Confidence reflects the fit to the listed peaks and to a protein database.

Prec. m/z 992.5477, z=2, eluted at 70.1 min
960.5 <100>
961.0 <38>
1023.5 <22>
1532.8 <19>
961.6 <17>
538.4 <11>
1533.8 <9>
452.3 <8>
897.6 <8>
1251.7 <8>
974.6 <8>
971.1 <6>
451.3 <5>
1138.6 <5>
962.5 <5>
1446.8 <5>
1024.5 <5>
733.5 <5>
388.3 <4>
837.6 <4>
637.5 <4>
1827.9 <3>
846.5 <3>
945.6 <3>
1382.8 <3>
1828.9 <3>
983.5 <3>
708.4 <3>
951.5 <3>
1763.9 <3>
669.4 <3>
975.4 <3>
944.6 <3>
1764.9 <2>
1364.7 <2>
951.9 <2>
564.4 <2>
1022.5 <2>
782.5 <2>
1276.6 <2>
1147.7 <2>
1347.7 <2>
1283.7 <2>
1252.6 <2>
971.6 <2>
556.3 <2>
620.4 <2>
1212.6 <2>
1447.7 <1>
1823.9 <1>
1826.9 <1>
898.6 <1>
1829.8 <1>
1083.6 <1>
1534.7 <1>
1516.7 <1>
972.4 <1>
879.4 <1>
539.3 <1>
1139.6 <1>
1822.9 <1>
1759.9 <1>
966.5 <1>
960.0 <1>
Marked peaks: 451.3 -> y1; 538.4 -> y2; 637.5 -> y3; 708.4 -> y4; 837.6 -> y5; 1023.5 -> y7; 1138.6 -> y8; 1251.7 -> y9; 1364.7 -> y10; 1532.8 -> y12; 452.3 -> b1; 733.5 -> b4; 846.5 -> b5; 1276.6 -> b9; 1446.8 -> b11; 1533.8 -> b12; 983.5 -> parent-H2O^2+; 539.3 -> y2 isotope; 1024.5 -> y7 isotope; 1139.6 -> y8 isotope; 1252.6 -> y9 isotope; 1447.7 -> b11 isotope; 1534.7 -> b12 isotope
Best match: (+304.21)-M(+15.99)PAILDGEEAVSK(+304.21)
Assignment confidence: secure
Other possibilities: nothing close
Modifications: a TMTpro tag on the N-terminus, oxidation on M1 and a TMTpro tag on K13
Calculated monoisotopic mass: 1983.0844 Da
Share of listed intensity explained: 34%
Cleavages seen: 10 of 12
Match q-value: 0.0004
Source protein: Abasic site processing protein HMCES (HMCES, Q96FZ2)
Location: 213-225
Organism: Homo sapiens
Measured neutral mass: 1983.081 Da
Residues the ladder does not order: P2-A3, G7-E8

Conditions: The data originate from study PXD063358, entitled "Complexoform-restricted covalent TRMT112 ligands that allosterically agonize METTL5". The sample under study is from Homo sapiens. Proteolysis: trypsin. Frag. method: CID. MS2 resolution: low (0.5 m/z tolerance).